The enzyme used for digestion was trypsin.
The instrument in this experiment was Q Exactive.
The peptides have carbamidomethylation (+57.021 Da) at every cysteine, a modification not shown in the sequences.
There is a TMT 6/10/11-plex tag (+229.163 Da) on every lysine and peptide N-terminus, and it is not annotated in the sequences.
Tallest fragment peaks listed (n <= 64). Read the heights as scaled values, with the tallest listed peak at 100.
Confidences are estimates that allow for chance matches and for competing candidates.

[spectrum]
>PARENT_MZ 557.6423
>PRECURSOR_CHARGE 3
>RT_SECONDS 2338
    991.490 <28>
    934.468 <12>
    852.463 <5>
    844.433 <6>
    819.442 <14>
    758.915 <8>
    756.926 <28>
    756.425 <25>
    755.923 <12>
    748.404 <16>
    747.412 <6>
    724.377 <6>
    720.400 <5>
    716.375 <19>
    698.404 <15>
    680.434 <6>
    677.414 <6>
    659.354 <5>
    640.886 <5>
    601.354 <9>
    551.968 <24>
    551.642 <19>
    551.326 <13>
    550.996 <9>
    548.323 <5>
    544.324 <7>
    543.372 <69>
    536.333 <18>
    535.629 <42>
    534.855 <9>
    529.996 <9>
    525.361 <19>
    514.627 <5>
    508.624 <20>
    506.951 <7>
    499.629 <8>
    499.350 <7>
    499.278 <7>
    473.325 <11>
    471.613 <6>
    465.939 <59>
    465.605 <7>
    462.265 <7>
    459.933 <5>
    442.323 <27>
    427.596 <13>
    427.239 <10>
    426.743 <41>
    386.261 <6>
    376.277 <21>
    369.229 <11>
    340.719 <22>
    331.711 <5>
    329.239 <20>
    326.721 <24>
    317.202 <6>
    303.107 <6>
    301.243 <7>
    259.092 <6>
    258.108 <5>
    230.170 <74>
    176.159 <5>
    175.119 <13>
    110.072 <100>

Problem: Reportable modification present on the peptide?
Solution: The answer is no.

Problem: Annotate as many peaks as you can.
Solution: 110.072 = H immonium, 230.170 = tag ion, 258.108 = y2-H2O+, 259.092 = y2-NH3+, 301.243 = a1+, 329.239 = b1+, 331.711 = b4-H2O++, 340.719 = b4++, 369.229 = b5++, 426.743 = b6++, 442.323 = b2+, 462.265 = b7++, 525.361 = b3-H2O+, 543.372 = b3+, 551.642 = precursor-H2O+++, 551.968 = precursor-NH3+++, 601.354 = int. KDQ, 640.886 = b8++, 659.354 = int. DAKD, 680.434 = b4+, 698.404 = b9++, 748.404 = y4+, 819.442 = y5+, 934.468 = y6+, 991.490 = y7+

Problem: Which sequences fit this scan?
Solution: VITHGDAKDQE (high, 99%)